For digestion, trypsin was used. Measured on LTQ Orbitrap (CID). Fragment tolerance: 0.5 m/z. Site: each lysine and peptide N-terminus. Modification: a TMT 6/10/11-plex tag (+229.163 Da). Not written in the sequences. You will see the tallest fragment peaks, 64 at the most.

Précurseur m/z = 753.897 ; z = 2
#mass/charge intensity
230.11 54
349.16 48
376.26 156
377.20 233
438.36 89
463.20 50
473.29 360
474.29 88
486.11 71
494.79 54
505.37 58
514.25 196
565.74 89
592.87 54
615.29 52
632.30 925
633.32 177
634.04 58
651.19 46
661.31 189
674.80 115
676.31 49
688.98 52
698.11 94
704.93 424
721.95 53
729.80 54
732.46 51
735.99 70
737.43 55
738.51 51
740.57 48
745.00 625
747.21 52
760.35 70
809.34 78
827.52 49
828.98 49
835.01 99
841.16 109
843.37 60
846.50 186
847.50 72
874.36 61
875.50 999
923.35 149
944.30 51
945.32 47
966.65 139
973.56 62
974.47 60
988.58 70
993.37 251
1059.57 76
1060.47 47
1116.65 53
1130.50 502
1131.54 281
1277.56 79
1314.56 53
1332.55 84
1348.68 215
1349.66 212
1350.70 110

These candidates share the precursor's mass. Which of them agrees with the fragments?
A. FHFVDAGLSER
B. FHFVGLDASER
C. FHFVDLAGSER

Result: C, FHFVDLAGSER. Counting the matched b and y ions gives 15 for A, 11 for B and 17 for C.

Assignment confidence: confident
Peaks accounted for:
349.16: a1
377.20: b1
438.36: b5^2
514.25: b2
565.74: y10^2
615.29: y6-17
632.30: y6
661.31: b3
732.46: a4
745.00: parent-18^2
747.21: y7
760.35: b4
846.50: y8
875.50: b5
988.58: b6
993.37: y9
1059.57: b7
1060.47: b7 isotope
1116.65: b8
1130.50: y10
1131.54: y10 isotope
1314.56: b10-18
1332.55: b10